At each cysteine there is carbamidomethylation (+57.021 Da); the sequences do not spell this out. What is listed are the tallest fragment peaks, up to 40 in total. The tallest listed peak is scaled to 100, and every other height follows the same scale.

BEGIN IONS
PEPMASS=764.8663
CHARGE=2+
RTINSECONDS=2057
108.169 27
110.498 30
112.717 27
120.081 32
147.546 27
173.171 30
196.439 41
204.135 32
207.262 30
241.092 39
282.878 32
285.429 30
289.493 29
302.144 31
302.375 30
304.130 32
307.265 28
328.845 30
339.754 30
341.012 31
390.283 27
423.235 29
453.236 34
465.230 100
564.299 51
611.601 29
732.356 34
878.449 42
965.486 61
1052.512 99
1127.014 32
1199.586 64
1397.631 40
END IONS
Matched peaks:
- F immonium, 120.081
- y2+, 204.135
- b4-H2O+, 241.092
- y5+, 465.230
- y6+, 564.299
- y9+, 878.449
- y10+, 965.486
- y11+, 1052.512
- y12+, 1199.586
Candidate: SGGGAFSSSVQVSSSGK
How sure: 90%
Modifications: none
Molecular formula: C62H101N19O26
Precursor mass error: +1.0 ppm
Explained intensity: 41%
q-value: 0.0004
Peptide ends: one end was not made by the enzyme
Order not fixed by the main ion series: S1-A5, S9-Q11, G16-K17

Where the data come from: The sample is from Sparus aurata. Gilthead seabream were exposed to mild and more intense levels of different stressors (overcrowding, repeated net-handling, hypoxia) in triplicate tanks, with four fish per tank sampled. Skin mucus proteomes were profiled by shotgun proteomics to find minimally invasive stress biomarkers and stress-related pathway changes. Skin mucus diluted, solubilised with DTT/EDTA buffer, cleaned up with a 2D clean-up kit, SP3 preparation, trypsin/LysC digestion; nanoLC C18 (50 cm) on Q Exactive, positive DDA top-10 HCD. Enzyme: trypsin. MS used: Q Exactive.